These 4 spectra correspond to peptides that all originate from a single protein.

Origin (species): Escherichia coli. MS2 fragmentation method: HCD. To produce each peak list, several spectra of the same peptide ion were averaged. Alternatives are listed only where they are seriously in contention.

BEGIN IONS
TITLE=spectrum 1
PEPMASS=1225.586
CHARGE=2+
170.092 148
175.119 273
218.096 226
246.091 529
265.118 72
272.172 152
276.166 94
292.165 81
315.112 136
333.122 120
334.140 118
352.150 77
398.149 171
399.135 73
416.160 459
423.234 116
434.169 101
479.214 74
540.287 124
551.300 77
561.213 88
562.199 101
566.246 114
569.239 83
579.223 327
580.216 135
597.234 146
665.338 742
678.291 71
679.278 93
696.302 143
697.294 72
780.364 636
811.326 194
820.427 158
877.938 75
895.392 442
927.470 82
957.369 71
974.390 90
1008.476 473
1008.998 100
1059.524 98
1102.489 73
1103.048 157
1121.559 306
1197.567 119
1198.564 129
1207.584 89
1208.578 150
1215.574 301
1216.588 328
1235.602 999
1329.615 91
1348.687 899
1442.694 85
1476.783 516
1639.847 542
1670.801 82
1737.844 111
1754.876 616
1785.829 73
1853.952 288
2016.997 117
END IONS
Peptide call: NMSTYVDYKINLLDDNQFTR
Est. probability: 99%
Peaks accounted for:
- 175.119: y1
- 276.166: y2
- 423.234: y3
- 551.300: y4
- 665.338: y5
- 780.364: y6
- 895.392: y7
- 1008.476: y8
- 1121.559: y9
- 1235.602: y10
- 1348.687: y11
- 1476.783: y12
- 1639.847: y13
- 820.427: y13^2
- 1754.876: y14
- 877.938: y14^2
- 1853.952: y15
- 927.470: y15^2
- 2016.997: y16
- 1008.998: y16^2
- 1059.524: y17^2
- 1103.048: y18^2
- 246.091: b2
- 333.122: b3
- 434.169: b4
- 597.234: b5
- 696.302: b6
- 811.326: b7
- 974.390: b8
- 1102.489: b9
- 1215.574: b10
- 1329.615: b11
- 1442.694: b12
- 1670.801: b14
- 1785.829: b15
- 1737.844: y14-17
- 315.112: b3-18
- 416.160: b4-18
- 579.223: b5-18
- 678.291: b6-18
- 679.278: b6-17
- 957.369: b8-17
- 1197.567: b10-18
- 218.096: a2
- 569.239: a5
- 1216.588: p-18^2
- 265.118: TY internal
- 292.165: YK internal
- 334.140: STY-18 internal
- 352.150: STY internal
- 479.214: TYVD internal
- 697.294: b6 isotope
- 1198.564: b10-18 isotope

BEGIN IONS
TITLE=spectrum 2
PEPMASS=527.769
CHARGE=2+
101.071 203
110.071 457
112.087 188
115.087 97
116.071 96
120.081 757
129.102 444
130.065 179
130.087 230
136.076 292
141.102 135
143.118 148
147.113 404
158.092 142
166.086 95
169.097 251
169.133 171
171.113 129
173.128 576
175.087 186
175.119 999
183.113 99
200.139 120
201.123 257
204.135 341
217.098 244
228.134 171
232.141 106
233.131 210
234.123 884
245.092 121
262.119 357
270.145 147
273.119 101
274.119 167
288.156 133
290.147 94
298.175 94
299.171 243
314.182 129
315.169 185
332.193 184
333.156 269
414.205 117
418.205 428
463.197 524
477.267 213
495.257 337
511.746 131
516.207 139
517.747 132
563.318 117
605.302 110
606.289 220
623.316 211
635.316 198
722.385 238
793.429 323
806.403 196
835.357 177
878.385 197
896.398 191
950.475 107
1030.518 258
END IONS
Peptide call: NFAVQYQGK
Est. probability: 99%
Peaks accounted for:
- 147.113: y1
- 204.135: y2
- 332.193: y3
- 495.257: y4
- 623.316: y5
- 722.385: y6
- 793.429: y7
- 262.119: b2
- 333.156: b3
- 129.102: y1-18
- 130.087: y1-17
- 314.182: y3-18
- 315.169: y3-17
- 606.289: y5-17
- 245.092: b2-17
- 234.123: a2
- 299.171: AVQ internal
- 101.071: immonium Q
- 120.081: immonium F
- 136.076: immonium Y

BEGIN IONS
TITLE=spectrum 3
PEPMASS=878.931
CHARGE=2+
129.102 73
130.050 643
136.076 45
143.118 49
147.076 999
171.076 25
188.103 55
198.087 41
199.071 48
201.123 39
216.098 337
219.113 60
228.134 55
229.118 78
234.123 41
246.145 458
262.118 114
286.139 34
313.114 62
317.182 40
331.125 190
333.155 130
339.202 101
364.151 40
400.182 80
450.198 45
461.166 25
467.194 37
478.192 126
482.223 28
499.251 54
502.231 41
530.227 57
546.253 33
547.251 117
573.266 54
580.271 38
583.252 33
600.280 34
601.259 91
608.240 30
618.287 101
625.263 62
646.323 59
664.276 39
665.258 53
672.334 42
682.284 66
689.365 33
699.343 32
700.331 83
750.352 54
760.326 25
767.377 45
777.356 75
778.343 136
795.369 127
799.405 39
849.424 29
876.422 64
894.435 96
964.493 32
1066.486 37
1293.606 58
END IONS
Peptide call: NTDFFGLVDGLNFAVQ
Est. probability: 99%
Peaks accounted for:
- 147.076: y1
- 246.145: y2
- 317.182: y3
- 216.098: b2
- 331.125: b3
- 478.192: b4
- 625.263: b5
- 682.284: b6
- 795.369: b7
- 894.435: b8
- 1066.486: b10
- 1293.606: b12
- 130.050: y1-17
- 228.134: y2-18
- 229.118: y2-17
- 198.087: b2-18
- 199.071: b2-17
- 313.114: b3-18
- 461.166: b4-17
- 608.240: b5-17
- 664.276: b6-18
- 665.258: b6-17
- 777.356: b7-18
- 778.343: b7-17
- 876.422: b8-18
- 188.103: a2
- 450.198: a4
- 767.377: a7
- 219.113: FA internal
- 234.123: NF-28 internal
- 262.118: NF internal
- 286.139: DGL internal
- 333.155: NFA internal
- 364.151: TDF internal
- 400.182: DGLN internal
- 467.194: DFFG internal

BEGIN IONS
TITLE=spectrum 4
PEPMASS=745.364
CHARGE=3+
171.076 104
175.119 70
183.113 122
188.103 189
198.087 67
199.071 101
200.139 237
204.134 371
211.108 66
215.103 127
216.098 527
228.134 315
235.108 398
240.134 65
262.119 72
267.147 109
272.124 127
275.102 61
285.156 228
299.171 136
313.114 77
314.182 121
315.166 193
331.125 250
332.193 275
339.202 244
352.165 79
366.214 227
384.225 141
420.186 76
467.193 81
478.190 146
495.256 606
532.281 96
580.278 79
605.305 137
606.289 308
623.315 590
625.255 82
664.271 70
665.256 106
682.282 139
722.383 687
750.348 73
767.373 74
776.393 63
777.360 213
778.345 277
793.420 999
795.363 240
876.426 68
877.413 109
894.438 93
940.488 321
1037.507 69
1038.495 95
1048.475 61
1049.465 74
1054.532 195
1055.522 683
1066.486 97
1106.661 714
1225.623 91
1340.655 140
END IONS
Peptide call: NTDFFGLVDGLN[Deamidated]FAVQYQGK
Est. probability: 99%
Peaks accounted for:
- 204.134: y2
- 332.193: y3
- 495.256: y4
- 623.315: y5
- 722.383: y6
- 793.420: y7
- 940.488: y8
- 1055.522: y9
- 1225.623: y11
- 1340.655: y12
- 216.098: b2
- 331.125: b3
- 478.190: b4
- 682.282: b6
- 795.363: b7
- 894.438: b8
- 1066.486: b10
- 314.182: y3-18
- 315.166: y3-17
- 606.289: y5-17
- 776.393: y7-17
- 1038.495: y9-17
- 198.087: b2-18
- 199.071: b2-17
- 313.114: b3-18
- 664.271: b6-18
- 665.256: b6-17
- 777.360: b7-18
- 778.345: b7-17
- 876.426: b8-18
- 877.413: b8-17
- 1048.475: b10-18
- 1049.465: b10-17
- 188.103: a2
- 767.373: a7
- 200.139: VQ-28 internal
- 215.103: VD internal
- 228.134: VQ internal
- 272.124: VDG internal
- 299.171: AVQ internal
- 352.165: FFG internal
- 420.186: QYQ internal
- 467.193: DFFG internal

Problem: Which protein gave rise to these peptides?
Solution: Outer membrane porin C (ompC, P06996).

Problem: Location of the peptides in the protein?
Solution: NTDFFGLVDGLNFAVQ (154-169), NTDFFGLVDGLNFAVQYQGK (154-173), NFAVQYQGK (165-173), NMSTYVDYKINLLDDNQFTR (330-349).

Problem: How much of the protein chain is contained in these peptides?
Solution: In residues: 40 of 367, or 11%.